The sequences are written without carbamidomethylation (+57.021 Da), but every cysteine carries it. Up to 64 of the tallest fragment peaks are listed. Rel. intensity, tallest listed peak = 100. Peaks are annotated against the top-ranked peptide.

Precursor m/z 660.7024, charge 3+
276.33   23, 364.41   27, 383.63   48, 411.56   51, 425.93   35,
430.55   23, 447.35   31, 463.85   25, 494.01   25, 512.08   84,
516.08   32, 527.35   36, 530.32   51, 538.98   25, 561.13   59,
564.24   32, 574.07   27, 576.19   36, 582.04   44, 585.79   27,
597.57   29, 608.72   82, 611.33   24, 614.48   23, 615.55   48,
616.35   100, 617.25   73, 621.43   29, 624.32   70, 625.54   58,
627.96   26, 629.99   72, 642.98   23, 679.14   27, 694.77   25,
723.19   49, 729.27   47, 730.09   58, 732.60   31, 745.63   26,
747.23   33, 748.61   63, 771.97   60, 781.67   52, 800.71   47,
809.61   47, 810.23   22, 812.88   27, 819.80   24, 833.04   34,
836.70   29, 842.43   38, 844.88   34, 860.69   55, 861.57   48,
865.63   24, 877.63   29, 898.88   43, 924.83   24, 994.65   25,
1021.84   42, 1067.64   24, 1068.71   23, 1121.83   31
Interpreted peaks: 276.33: y2, 860.69: y7, 729.27: y15^2+, 842.43: y17^2+, 898.88: y18^2+, 411.56: b4, 621.43: b6, 836.70: b9, 447.35: b10^2+, 1021.84: b12, 561.13: b13^2+, 642.98: y13-H2O^2+
Top candidate: LALLLPGASGAGVINEDLEK (confidence 0.99)
Chemical formula: C88H150N22O29
Precursor error: -4.3 ppm
Explained intensity: 19%
Backbone bonds with an ion: 10 of 19
From protein: Serine/arginine repetitive matrix protein 1 (Srrm1, Q9VU43)

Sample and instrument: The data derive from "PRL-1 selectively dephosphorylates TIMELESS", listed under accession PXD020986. organism=Drosophila melanogaster. tagged TIM or PER with kinases, plus PRL-1 or PRL-1 dsRNA. Conditions of this sample: strain: S2; material: cells, immunoprecipitated gel band. Digestion enzyme: trypsin. Fragmentation: CID; instrument: LTQ Orbitrap Elite. Expect fragment mass errors of up to 0.5 m/z.